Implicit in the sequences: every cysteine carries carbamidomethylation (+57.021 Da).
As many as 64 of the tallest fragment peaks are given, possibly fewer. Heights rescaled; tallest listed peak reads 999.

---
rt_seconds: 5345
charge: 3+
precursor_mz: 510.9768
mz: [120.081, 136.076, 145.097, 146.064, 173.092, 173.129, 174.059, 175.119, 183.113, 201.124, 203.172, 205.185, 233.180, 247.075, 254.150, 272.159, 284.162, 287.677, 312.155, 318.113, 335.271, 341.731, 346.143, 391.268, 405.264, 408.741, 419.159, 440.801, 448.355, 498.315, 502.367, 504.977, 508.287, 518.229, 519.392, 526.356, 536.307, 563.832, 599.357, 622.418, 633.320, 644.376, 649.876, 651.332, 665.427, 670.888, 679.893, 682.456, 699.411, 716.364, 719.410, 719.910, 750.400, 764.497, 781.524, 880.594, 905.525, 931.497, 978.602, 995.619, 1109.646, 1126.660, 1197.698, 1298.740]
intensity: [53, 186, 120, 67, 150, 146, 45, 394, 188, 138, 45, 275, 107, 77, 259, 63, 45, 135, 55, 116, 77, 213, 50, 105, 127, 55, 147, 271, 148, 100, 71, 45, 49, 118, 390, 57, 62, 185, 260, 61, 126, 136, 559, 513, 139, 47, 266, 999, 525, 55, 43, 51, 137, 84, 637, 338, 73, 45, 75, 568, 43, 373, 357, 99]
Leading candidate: (me2+4)-TVTAMDVVYALK(me2+4)R (prob. 90%)
Modifications: a deuterated dimethyl label on the N-terminus and a deuterated dimethyl label on K12; Formula: C69H111[2H]8N17O19S; Precursor error: -0.3 ppm; Explained intensity: 87%; Bond coverage: 12 of 12; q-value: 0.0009; Measured neutral mass: 1529.909 Da; Order taken from the database: none
Annotated peaks: 682.46 = y5 | 781.52 = y6 | 995.62 = y8 | 649.88 = y11++ | 699.41 = y12++ | 651.33 = b6 | 175.12 = y1 | 519.39 = y4 | 1126.66 = y9 | 1197.70 = y10 | 880.59 = y7 | 205.19 = a2 | 440.80 = y7++ | 599.36 = y10++ | 254.15 = internal-VTA-H2O | 341.73 = y5++ | 183.11 = internal-VT-H2O | 136.08 = Y immonium | 563.83 = y9++ | 173.09 = internal-TA | 448.36 = y3 | 419.16 = internal-TAMD | 173.13 = internal-VT-CO | 665.43 = y5-NH3 | 201.12 = internal-VT | 750.40 = b7 | 405.26 = b4 | 633.32 = b6-H2O | 145.10 = internal-TA-CO | 318.11 = internal-AMD | 233.18 = b2 | 391.27 = y6++ | 498.32 = y8++ | 1298.74 = y11 | 764.50 = y6-NH3 | 247.08 = internal-MD | 335.27 = y2 | 978.60 = y8-NH3 | 502.37 = y4-NH3 | 272.16 = internal-VTA | 536.31 = b5 | 346.14 = internal-MDV | 504.98 = precursor-H2O+++

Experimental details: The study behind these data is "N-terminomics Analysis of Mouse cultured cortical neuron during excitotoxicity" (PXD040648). The biological source of the sample is Mus musculus. The sample: strain: C57BL/6; material: primary cortical neurons (embryonic, 7 days in vitro); medium: neurobasal medium with B27; extract: N-terminal peptide enrichment (TAILS); fraction: fraction 2. Digest: trypsin. The spectra come from LTQ Orbitrap, and fragmentation was by HCD.